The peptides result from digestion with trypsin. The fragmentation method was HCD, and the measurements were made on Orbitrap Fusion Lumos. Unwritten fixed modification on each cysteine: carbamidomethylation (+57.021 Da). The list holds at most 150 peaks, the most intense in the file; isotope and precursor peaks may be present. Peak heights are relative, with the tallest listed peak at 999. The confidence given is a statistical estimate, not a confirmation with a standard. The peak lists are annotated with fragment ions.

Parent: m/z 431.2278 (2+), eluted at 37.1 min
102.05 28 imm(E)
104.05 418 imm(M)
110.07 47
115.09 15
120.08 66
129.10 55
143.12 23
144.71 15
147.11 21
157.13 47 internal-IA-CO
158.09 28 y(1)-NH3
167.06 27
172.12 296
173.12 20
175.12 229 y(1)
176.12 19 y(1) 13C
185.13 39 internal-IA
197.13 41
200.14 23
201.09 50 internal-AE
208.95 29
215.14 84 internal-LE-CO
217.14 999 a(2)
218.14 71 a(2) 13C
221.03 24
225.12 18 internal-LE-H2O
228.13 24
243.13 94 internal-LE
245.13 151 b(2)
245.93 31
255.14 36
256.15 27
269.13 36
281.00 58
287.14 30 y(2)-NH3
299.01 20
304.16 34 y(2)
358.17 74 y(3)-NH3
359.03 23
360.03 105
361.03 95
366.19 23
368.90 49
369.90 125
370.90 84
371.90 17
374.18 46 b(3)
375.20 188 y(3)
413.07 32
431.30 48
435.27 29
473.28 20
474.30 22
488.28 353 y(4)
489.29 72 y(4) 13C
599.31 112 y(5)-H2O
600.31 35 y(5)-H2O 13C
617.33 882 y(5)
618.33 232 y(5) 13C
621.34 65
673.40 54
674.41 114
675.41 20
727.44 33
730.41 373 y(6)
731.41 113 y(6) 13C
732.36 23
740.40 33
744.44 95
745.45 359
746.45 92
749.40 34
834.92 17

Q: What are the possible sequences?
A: MLEIAER
Posterior probability: 0.99

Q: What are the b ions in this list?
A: b2 and b3.

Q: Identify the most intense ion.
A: Ion a(2) is the peak at m/z 217.14: the first 2 residues (ML), charge 1+, minus CO.